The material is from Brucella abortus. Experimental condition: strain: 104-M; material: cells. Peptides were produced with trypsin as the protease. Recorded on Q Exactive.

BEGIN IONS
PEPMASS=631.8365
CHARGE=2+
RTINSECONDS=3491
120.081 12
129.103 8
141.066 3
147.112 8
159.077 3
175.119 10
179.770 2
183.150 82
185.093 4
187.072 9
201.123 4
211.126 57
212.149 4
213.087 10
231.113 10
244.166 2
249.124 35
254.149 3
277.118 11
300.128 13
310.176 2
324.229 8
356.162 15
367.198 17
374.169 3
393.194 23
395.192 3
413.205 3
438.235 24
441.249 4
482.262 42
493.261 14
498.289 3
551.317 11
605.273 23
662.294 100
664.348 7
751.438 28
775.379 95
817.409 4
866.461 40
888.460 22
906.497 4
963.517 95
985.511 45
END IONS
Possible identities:
1) ADLPDSLLAGYK [99%]
Mods: none
Theoretical neutral mass: 1261.6554 Da
Bond coverage: 9 of 11
Source protein: Carbonic anhydrase (BAB1_1837, Q2YLK1)
Location: 2-13
Observed mass: 1261.658 Da
Order taken from the database: A1-D2, S6-L7
Assignments:
y1+ +K	147.112
y2+ +Y	310.176
y3+ +G	367.198
y4+ +A	438.235
y5+ +L	551.317
y7+ +SL	751.438
y8+ +D	866.461
y9+ +P	963.517
y9++	482.262
b2+ +AD	187.072
y1-H2O+	129.103
a2+	159.077
int LPDS	413.205
Another precursor seems to contribute: EFPILGPDSMR (2+, m/z 631.32): y1+ 175.119, b2+ 277.118, b3+ 374.169, y3+ 393.194, y5+ 605.273, y6+ 662.294, y7+ 775.379, y8+ 888.460, y9+ 985.511